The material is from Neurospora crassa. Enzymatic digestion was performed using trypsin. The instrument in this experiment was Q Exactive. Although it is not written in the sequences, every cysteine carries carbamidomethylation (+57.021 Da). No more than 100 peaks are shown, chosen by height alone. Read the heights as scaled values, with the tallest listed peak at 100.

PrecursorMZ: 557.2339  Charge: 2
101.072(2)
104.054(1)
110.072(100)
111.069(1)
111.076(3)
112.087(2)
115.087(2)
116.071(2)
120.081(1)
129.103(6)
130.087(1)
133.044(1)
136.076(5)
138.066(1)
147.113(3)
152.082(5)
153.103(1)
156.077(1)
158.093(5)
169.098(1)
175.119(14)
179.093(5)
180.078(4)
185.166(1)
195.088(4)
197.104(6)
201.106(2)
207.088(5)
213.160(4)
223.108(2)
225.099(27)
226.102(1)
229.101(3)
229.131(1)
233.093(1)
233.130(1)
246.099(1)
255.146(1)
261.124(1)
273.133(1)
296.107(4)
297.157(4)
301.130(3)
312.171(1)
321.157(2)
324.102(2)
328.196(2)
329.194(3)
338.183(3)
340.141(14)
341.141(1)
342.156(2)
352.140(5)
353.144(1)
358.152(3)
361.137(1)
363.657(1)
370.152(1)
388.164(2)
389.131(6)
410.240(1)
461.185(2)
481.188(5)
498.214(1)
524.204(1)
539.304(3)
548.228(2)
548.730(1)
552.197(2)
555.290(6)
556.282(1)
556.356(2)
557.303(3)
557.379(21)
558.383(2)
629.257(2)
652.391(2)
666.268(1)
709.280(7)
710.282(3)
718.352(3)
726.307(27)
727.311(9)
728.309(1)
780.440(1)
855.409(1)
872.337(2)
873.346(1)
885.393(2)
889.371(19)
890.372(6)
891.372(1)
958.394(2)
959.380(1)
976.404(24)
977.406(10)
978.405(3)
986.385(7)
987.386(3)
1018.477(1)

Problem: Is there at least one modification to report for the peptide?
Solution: The answer is no.

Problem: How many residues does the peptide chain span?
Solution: 8 amino acid residues.

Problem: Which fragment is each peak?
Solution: imm. H = 110.072, y5 = 726.307, b2 = 225.099, y7 = 976.404, y6 = 889.371, y1 = 175.119, y7 M+1 = 977.406, y5 M+1 = 727.311, y5-NH3 = 709.280, y6 M+1 = 890.372, int. PMC = 389.131, a2 = 197.104, y3-NH3 = 481.188, imm. Y = 136.076, b2-H2O = 207.088, y1-NH3 = 158.093, int. CY-CO = 296.107, y7 M+2 = 978.405, imm. H M+1 = 111.076, int. PM = 229.101, y2 = 338.183, y5-NH3 M+1 = 710.282, y6-NH3 = 872.337, imm. R-NH3 = 112.087, int. CY = 324.102, y7-H2O = 958.394, int. YPMC = 552.197, b3 = 388.164, y4 = 629.257, y2-NH3 = 321.157, int. PM-CO = 201.106, parent-H2O(2+) = 548.228, y3 = 498.214, y6 M+2 = 891.372, b3-H2O = 370.152, y5 M+2 = 728.309, y7-NH3 = 959.380, y5(2+) = 363.657, b2 M+1 = 226.102, int. YP-CO = 233.130, y6-NH3 M+1 = 873.346, imm. M = 104.054, imm. C(cam) = 133.044, parent-H2O(2+) M+1 = 548.730, int. YP = 261.124

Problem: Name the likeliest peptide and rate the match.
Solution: {"HSYPMCYR": "99%"}

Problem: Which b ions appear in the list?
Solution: b2 and b3.

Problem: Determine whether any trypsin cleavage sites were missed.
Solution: It has none.

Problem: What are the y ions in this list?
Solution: y1, y2, y3, y4, y5, y6 and y7.

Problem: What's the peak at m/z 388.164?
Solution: The ion b3 accounts for m/z 388.164: the first 3 residues (HSY), charge 1+.